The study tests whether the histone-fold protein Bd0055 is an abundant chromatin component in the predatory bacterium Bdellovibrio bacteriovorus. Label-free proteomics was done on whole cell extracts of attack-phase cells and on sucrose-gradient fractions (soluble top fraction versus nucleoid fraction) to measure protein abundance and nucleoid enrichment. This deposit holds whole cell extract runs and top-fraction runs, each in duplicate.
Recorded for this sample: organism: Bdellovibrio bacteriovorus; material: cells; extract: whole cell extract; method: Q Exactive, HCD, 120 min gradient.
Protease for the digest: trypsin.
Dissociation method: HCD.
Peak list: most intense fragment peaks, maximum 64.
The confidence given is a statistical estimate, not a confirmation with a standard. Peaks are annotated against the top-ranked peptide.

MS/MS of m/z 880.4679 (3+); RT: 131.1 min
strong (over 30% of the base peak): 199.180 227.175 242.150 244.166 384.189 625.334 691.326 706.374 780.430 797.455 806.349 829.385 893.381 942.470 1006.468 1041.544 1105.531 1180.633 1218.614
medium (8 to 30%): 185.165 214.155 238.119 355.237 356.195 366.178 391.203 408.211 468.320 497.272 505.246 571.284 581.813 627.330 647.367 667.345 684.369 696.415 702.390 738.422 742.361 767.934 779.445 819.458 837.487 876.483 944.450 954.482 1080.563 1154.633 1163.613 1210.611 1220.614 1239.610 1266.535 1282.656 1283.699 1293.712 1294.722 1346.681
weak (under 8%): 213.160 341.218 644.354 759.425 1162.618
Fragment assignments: y2 (244.166); y3 (391.203); y4 (505.246); y5 (691.326); y6 (806.349); y7 (893.381); y8 (1006.468); y9 (1105.531); y10 (1218.614); y11 (1346.681); b2 (227.175); b4 (468.320); b6 (696.415); b7 (797.455); b11 (1180.633); b12 (1293.712); y5-CH4SO (627.330); y7-CH4SO (829.385); y8-CH4SO (942.470); y9-CH4SO (1041.544); b7-H2O (779.445); b7-NH3 (780.430); b8-H2O (876.483); b11-H2O (1162.618); b11-NH3 (1163.613); a2 (199.180); internal LV-CO (185.165); internal LV (213.160); internal IQ-CO (214.155); internal IQ (242.150); internal QLV (341.218); internal LIQ (355.237); internal IQN (356.195); internal PGTQ (384.189); internal PGTQI (497.272); internal PGTQIQ (625.334); b12 iso1 (1294.722)
Potential peptides:
1. ILIQNNTPGTQIQLVISDWNM[Oxidation]PK (0.99)
Modifications: oxidation on M21 | Mass error: +1.1 ppm | Explained intensity: 74% | Protein match: Chemotaxis resonse regulator CheY (cheY, Q6MKI1)